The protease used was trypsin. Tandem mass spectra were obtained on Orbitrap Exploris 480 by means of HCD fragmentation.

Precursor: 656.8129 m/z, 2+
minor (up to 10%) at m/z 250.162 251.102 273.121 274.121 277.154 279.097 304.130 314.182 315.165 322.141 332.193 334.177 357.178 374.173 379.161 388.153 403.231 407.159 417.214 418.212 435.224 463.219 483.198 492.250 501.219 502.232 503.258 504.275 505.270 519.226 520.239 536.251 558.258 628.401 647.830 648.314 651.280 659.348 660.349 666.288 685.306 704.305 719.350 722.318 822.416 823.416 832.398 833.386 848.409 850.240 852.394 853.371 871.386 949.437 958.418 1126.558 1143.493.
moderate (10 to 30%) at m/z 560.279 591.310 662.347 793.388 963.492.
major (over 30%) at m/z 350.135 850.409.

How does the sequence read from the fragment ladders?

The precursor sits at m/z 656.8129 with charge 2+, so the neutral mass is 1311.611 Da.

The y ladder begins at 19.018 (water plus a proton) and is read from the C-terminus:
y 332.193: +313.175 = a stretch of undetermined residues
y 403.231: +71.038 = A
y 504.275: +101.044 = T
y 591.310: +87.035 = S
y 662.347: +71.037 = A
y 793.388: +131.041 = M
y 850.409: +57.021 = G
y 963.492: +113.083 = L/I
y 1126.558: +163.066 = Y
Subtract the last y ion from the whole peptide (MH+): 186.06 = possibly W, or A + D, or E + G (order not shown)

b-ion series, N-terminus onward, starting at 1.007 (a proton):
b 350.135: +349.128 = possibly W + Y (order not shown)
b 463.219: +113.084 = L/I
b 520.239: +57.020 = G
b 651.280: +131.041 = M
b 722.318: +71.038 = A

Putting the steps together: {186.06}YLGMASTA{313.175}. This is not a full sequence. Each L may be isoleucine.

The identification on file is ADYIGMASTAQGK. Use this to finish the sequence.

AD weighs 186.064, for the gap of 186.06.
QGK weighs 313.175, for the gap of 313.175.
Peptide mass: 1311.613 Da (calculated).

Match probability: 99%
Peak assignments: 850.409 y(9); 350.135 b(3); 662.347 y(7); 963.492 y(10); 591.310 y(6); 793.388 y(8); 403.231 y(4); 504.275 y(5); 332.193 y(3); 435.224 a(4); 277.154 YI internal; 520.239 b(5); 315.165 y(3)-NH3; 832.398 y(9)-H2O; 463.219 b(4); 314.182 y(3)-H2O; 833.386 y(9)-NH3; 1126.558 y(11); 251.102 DY-CO internal; 334.177 YIG internal; 322.141 a(3); 279.097 DY internal; 651.280 b(6); 722.318 b(7); 502.232 b(5)-H2O; 704.305 b(7)-H2O